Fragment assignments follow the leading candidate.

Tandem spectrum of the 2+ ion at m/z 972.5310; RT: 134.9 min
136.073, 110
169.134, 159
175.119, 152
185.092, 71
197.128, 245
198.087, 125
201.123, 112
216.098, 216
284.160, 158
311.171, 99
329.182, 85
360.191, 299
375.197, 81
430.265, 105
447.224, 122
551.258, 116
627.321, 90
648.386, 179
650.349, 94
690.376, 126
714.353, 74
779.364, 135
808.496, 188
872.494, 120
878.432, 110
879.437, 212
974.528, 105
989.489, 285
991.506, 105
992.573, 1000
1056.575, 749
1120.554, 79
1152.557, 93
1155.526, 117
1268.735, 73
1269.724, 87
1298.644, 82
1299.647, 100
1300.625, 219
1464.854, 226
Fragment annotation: 430.265 -> y4 | 872.494 -> y8 | 1056.575 -> y10 +PS | 216.098 -> b2 +NT | 329.182 -> b3 +I | 808.496 -> y8-64 | 992.573 -> y10-64 | 1464.854 -> y14-64 | 198.087 -> b2-18 | 311.171 -> b3-18 | 284.160 -> internal SPV | 360.191 -> internal PVY | 447.224 -> internal SPVY | 627.321 -> internal PSPVM[+15.9949]V
Rank 1: NTISPVYIPSPVM[+15.9949]VSPVK
Estimated probability: 90%
Mods: oxidation on M13 | Formula: C89H146N20O26S | Share of listed intensity explained: 52% | Bonds covered: 5 of 17 | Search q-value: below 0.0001 | Source protein: DUF3800 domain-containing protein (G4LX23) | Precursor neutral mass: 1943.047 Da | Residues the ladder does not order: N1-T2, S4-I8, P9-S10, P11-V14, S15-K18

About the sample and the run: The sample analysed here came from Schistosoma mansoni. Experimental condition: material: male posterior third (back end); time: adult, 45 days after mouse infection; sex: male. Digested with trypsin.